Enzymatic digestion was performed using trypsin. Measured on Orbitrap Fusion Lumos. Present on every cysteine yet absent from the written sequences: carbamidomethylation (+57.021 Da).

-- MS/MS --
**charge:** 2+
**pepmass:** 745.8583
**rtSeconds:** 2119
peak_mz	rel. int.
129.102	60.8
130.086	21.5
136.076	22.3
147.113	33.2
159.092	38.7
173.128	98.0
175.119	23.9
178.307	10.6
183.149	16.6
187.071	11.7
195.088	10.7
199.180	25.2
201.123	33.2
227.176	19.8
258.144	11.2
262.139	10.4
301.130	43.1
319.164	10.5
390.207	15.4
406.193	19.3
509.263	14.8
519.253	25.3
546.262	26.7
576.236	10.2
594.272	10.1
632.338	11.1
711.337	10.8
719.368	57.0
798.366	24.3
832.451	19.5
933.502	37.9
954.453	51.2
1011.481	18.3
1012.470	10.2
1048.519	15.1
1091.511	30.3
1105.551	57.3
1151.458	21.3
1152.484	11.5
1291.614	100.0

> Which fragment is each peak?
147.113 [y1], 262.139 [y2], 319.164 [y3], 406.193 [y4], 711.337 [y7], 798.366 [y8], 954.453 [y10], 1091.511 [y11], 546.262 [y11 2+], 301.130 [b3], 594.272 [b6], 129.102 [y1-H2O], 130.086 [y1-NH3], 519.253 [b5-H2O], 159.092 [immonium W]

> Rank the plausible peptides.
1) GGWVHGVSFSASGN(+0.98)K (confidence 99%)

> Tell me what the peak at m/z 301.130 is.
What appears at m/z 301.130 is b3, namely the first 3 residues (GGW), charge 1+.

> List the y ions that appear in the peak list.
y1, y2, y3, y4, y7, y8, y10 and y11.